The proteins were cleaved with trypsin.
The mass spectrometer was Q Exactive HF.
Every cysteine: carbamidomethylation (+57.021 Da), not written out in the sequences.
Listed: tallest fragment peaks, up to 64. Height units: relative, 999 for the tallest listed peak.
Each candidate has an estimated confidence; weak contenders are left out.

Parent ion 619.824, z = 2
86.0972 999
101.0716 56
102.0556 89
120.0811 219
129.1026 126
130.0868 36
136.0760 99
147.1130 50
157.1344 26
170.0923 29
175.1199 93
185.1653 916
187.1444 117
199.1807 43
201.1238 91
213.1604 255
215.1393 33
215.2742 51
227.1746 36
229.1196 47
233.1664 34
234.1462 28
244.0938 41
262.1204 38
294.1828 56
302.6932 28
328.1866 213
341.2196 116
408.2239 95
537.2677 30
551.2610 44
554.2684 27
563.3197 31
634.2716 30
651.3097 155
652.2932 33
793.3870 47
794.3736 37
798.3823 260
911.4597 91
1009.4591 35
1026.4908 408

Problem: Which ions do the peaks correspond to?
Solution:
y1 +K: 147.1130
y2 +F: 294.1828
y3 +N: 408.2239
y4 +E: 537.2677
y5 +N: 651.3097
y6 +F: 798.3823
y7 +L: 911.4597
y8 +D: 1026.4908
b2 +LV: 213.1604
b3 +D: 328.1866
y1-H2O: 129.1026
y1-NH3: 130.0868
y8-NH3: 1009.4591
a2: 185.1653
int(DL-CO): 201.1238
int(DL): 229.1196
int(NE): 244.0938
int(FN): 262.1204
imm. L/I: 86.0972
imm. E: 102.0556
imm. F: 120.0811

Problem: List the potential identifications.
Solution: LVDLFNENFK
Match confidence: secure, 99%

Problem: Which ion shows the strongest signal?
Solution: m/z 86.0972 is due to imm. L/I, that is, the immonium ion of leucine or isoleucine.

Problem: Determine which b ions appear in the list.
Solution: b2 and b3.

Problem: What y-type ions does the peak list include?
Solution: y1, y2, y3, y4, y5, y6, y7 and y8.

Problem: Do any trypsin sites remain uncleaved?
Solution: None.